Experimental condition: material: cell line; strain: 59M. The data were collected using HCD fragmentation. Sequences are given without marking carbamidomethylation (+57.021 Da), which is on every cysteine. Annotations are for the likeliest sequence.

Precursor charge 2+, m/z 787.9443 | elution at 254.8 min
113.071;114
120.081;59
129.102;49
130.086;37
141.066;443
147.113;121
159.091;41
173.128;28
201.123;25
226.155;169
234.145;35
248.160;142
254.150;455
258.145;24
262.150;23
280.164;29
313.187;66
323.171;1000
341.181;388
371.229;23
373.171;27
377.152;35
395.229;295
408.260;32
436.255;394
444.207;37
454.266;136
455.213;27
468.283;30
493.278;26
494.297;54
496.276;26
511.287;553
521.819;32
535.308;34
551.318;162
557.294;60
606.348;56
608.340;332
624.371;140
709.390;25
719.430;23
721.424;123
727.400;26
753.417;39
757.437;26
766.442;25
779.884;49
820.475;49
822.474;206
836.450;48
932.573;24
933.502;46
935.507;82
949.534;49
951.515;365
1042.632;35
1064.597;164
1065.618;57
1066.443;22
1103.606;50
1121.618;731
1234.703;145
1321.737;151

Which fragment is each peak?
323.171 b3-H2O; 1121.618 y11; 511.287 b5; 254.150 b2; 141.066 b1; 436.255 b4-H2O; 341.181 b3; 951.515 y9; 608.340 y6; 395.229 y3; 822.474 y8; 226.155 a2; 1064.597 y10; 551.318 y5; 1321.737 y13; 1234.703 y12; 248.160 y2; 624.371 b6; 454.266 b4; 721.424 y7; 147.113 y1; 113.071 a1; 313.187 a3; 120.081 F immonium; 494.297 y4; 1103.606 y11-H2O; 949.534 b9-H2O; 129.102 y1-H2O; 836.450 b8-H2O; 933.502 y9-H2O; 753.417 b7; 130.086 y1-NH3; 173.128 int(LS-CO); 493.278 b5-H2O; 201.123 int(LS); 258.145 int(SLG); 371.229 int(LSLG)

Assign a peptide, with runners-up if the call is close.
{"(carb)-PLSLGIETLGGVFTK": "near certain, 99%"}

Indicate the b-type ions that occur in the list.
b1, b2, b3, b4, b5, b6 and b7.

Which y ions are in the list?
y1, y2, y3, y4, y5, y6, y7, y8, y9, y10, y11, y12 and y13.